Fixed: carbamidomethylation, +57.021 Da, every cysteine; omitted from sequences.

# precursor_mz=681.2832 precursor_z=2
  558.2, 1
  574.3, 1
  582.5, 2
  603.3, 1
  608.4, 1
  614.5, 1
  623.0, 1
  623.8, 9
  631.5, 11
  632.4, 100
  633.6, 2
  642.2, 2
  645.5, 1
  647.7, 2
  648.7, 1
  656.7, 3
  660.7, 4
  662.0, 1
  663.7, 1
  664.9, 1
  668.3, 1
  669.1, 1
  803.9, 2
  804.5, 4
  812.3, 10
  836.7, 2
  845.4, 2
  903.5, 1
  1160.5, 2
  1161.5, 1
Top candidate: MS(+79.97)CVNSSDILR
P(correct): 90%
Modifications: phosphorylation on S2 | Chemical formula: C50H89N16O22PS2 | Monoisotopic mass: 1360.5516 Da | Mass error: +0.2 ppm | Intensity explained: 60% | Cleavages seen: 1 of 10 | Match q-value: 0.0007 | Observed mass: 1360.552 Da | Order taken from the database: M1-V4, N5-R11
Explained peaks:
- b5-H3PO4, 574.3
- parent-H3PO4++, 632.4
- y7, 804.5

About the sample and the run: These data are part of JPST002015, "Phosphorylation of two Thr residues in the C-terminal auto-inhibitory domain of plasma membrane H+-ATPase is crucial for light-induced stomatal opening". The specimen is from Arabidopsis thaliana. Cleavage enzyme: trypsin. Instrument = LTQ Orbitrap. Fragment m/z values are accurate only to about 0.5.